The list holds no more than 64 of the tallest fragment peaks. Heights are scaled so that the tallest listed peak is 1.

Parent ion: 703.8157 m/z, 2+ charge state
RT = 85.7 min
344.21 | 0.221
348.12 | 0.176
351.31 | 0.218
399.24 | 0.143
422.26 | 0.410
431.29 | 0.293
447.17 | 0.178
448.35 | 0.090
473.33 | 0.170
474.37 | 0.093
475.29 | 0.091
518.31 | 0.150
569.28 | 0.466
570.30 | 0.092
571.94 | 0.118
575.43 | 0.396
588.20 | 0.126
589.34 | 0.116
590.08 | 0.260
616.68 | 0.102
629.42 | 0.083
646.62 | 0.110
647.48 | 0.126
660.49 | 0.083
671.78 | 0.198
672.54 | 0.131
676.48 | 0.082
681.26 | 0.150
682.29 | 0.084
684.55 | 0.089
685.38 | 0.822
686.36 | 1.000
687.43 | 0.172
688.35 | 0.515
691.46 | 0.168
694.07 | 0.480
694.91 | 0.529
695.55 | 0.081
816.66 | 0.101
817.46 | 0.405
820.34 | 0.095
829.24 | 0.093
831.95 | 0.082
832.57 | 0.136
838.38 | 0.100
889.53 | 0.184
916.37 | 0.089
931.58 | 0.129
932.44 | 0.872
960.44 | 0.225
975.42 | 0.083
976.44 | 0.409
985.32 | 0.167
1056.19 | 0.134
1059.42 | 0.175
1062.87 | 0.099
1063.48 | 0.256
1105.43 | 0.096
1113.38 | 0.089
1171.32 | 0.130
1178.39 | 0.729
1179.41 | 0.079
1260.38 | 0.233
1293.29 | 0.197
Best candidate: IDDMDELM(+15.99)AGFK(+6.02) [0.99]
Monoisotopic mass: 1405.6201 Da; Precursor error: -2.3 ppm; Matched intensity: 32%; Cleavages seen: 7 of 11; From protein: Asparagine--tRNA ligase, cytoplasmic (DED81, P38707); Residues: 485-496; Residues the ladder does not order: M8-K12
Ion assignments:
575.43  y5
688.35  y6
817.46  y7
932.44  y8
1063.48  y9
1178.39  y10
647.48  y11^2
344.21  b3
590.08  b5
447.17  a4
694.91  prec-H2O^2
1179.41  y10+i

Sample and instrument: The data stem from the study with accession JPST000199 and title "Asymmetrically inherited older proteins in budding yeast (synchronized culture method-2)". The biological source of the sample is Saccharomyces cerevisiae. Experimental condition: run type: fraction series; material: mother cells; time: one synchronized cell cycle from virgin G1 cells; fraction: 1. For digestion, trypsin was used. The mass spectrometer was LTQ Orbitrap. Fragment tolerance: 0.5 m/z.